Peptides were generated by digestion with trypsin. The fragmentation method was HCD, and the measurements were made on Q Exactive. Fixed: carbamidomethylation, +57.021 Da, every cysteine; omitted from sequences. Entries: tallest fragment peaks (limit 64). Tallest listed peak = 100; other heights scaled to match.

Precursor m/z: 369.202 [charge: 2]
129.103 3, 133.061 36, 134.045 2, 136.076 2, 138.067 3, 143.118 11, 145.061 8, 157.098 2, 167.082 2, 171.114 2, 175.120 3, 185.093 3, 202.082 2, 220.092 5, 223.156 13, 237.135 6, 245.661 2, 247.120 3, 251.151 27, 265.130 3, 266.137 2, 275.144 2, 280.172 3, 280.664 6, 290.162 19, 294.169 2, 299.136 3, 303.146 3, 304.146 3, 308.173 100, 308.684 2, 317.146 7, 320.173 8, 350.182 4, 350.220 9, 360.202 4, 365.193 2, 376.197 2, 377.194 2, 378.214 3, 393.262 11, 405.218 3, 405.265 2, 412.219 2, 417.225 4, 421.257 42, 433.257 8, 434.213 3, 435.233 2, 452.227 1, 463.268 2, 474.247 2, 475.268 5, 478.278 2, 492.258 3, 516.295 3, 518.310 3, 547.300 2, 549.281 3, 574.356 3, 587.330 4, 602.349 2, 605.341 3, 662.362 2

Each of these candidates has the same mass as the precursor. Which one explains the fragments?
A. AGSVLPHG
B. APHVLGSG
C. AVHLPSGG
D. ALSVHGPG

Answer: C, AVHLPSGG. Match counts for b and y ions: 1 for A, 4 for B, 9 for C and 1 for D.

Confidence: almost certain
Fragment assignments:
133.061 → y2
143.118 → a2
145.061 → internal SG
157.098 → internal PS-28
167.082 → internal PS-18
171.114 → b2
185.093 → internal PS
202.082 → y3-18
220.092 → y3
223.156 → internal HL-28
237.135 → internal VH
251.151 → internal HL
275.144 → y6-18(2+)
290.162 → b3-18
294.169 → b6-18(2+)
299.136 → y4-18
308.173 → b3
317.146 → y4
350.220 → internal VHL
360.202 → precursor-18(2+)
393.262 → a4
412.219 → y5-18
421.257 → b4
435.233 → internal HLPS
518.310 → b5
549.281 → y6-18
587.330 → b6-18
605.341 → b6
662.362 → b7